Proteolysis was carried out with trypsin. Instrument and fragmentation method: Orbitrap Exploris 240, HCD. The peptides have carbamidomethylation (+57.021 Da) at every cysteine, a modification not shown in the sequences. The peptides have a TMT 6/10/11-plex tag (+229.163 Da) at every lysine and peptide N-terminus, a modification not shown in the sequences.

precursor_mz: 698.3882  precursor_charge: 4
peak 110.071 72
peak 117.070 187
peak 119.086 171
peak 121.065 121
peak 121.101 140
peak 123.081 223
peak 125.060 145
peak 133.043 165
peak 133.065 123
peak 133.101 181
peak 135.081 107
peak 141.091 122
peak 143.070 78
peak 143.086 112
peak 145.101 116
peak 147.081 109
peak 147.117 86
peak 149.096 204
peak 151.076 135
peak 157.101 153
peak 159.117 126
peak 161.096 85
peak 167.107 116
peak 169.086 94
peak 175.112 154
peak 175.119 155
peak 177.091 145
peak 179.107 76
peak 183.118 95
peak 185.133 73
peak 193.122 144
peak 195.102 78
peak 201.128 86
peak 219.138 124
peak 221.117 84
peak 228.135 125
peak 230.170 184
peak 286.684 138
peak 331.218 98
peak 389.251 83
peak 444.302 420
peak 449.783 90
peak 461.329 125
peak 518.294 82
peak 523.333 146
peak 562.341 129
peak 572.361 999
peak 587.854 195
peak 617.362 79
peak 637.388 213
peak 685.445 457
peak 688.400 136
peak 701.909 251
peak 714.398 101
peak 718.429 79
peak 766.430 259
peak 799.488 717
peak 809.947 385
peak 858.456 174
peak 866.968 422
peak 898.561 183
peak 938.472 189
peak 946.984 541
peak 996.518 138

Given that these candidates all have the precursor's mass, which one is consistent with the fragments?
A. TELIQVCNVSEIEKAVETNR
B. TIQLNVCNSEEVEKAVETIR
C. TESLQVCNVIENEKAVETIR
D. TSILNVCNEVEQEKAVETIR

It is B, TIQLNVCNSEEVEKAVETIR. Matched b and y ions by option: 2 for A, 20 for B, 8 for C and 8 for D.

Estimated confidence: 99%
Peaks accounted for:
133.043: imm. C(cam)
175.119: y1
228.135: internal-LN
230.170: tag ion
331.218: b1
389.251: y3
444.302: b2
518.294: y4
523.333: y7^2+
572.361: b3
587.854: y8^2+
617.362: y5
637.388: y9^2+
685.445: b4
688.400: y6
701.909: y10^2+
766.430: y11^2+
799.488: b5
809.947: y12^2+
858.456: y13-NH3^2+
866.968: y13^2+
898.561: b6
938.472: y14-NH3^2+
946.984: y14^2+
996.518: y15^2+